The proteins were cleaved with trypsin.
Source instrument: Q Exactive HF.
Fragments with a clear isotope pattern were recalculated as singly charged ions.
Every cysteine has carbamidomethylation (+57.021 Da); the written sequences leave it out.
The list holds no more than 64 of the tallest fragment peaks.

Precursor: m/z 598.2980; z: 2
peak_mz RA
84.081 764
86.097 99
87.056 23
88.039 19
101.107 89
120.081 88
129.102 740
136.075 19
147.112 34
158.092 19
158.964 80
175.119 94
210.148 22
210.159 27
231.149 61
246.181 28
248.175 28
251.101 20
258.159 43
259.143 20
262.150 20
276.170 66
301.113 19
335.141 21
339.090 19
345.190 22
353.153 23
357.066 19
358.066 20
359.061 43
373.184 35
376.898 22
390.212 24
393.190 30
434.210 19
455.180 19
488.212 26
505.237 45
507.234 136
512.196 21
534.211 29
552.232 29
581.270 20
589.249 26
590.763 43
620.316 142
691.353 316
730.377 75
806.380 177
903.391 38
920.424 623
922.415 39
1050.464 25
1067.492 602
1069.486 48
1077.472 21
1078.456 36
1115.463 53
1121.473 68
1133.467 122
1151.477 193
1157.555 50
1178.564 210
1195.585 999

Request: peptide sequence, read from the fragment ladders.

The precursor ion (m/z 598.2980, charge 2+) has a neutral mass of 1194.581 Da.

y series read C-terminus first; origin at water plus a proton (19.018):
y1 175.119: +156.101 = R
y2 262.150: +87.031 = S
y3 393.190: +131.040 = M
y4 507.234: +114.044 = N
y5 620.316: +113.082 = L/I
y6 691.353: +71.037 = A
y7 806.380: +115.027 = D
y8 920.424: +114.044 = N
y9 1067.492: +147.068 = F
Delta mass, final y ion to intact peptide (MH+): 128.10 = K

b series | from N-terminus | start H+ (1.007):
b2 276.170: +275.163 = a gap, perhaps F + K
b3 390.212: +114.042 = N
b4 505.237: +115.025 = D

For the matched peptide, KFNDAINMSR, the calculated mass is 1194.582 Da. The ladders do not distinguish L from I.

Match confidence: 99%
Peak assignments: 175.119 [y1+], 262.150 [y2+], 393.190 [y3+], 507.234 [y4+], 620.316 [y5+], 691.353 [y6+], 806.380 [y7+], 920.424 [y8+], 1067.492 [y9+], 276.170 [b2+], 390.212 [b3+], 505.237 [b4+], 158.092 [y1-NH3+], 903.391 [y8-NH3+], 1050.464 [y9-NH3+], 258.159 [b2-H2O+], 259.143 [b2-NH3+], 373.184 [b3-NH3+], 488.212 [b4-NH3+], 101.107 [a1+], 248.175 [a2+], 1195.585 [precursor+], 301.113 [int. NDA], 84.081 [imm K-NH3], 86.097 [imm L/I], 87.056 [imm N], 88.039 [imm D], 120.081 [imm F]